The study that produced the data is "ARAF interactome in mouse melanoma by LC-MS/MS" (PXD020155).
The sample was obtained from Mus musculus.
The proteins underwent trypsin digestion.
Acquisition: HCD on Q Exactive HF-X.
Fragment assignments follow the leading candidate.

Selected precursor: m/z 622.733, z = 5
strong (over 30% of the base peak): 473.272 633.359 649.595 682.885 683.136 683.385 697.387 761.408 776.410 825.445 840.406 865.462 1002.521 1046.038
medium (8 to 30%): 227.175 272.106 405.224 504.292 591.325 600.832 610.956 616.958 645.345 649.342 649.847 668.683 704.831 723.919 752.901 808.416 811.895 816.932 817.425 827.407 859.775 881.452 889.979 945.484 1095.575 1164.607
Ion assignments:
m/z 865.462: y22^3
m/z 761.408: y12^2
m/z 697.387: y11^2
m/z 1046.038: y17^2
m/z 776.410: y19^3
m/z 825.445: y13^2
m/z 633.359: y10^2
m/z 1002.521: y16^2
m/z 1095.575: y18^2
m/z 227.175: b2
m/z 504.292: int(PGIHV)
m/z 591.325: int(PGIHVS)
m/z 405.224: int(PGIH)
m/z 808.416: b22^3
m/z 752.901: y12-NH3^2
m/z 816.932: y13-NH3^2
m/z 668.683: y16^3
m/z 945.484: y15-NH3^2
Peptide matches: {"LIGTMPGIHVSPEQQQQQLHSLREQVR": "high"}
Monoisotopic mass: 3108.6251 Da
Protein: Mediator of RNA polymerase II transcription subunit 9 (Med9, Q8VCS6)
Position in protein: 96-122
Protein's organism: Mus musculus
Measured neutral mass: 3108.629 Da
Order taken from the database: G3-M5, P6-I8, P12-Q14, Q18-L22, R23-R27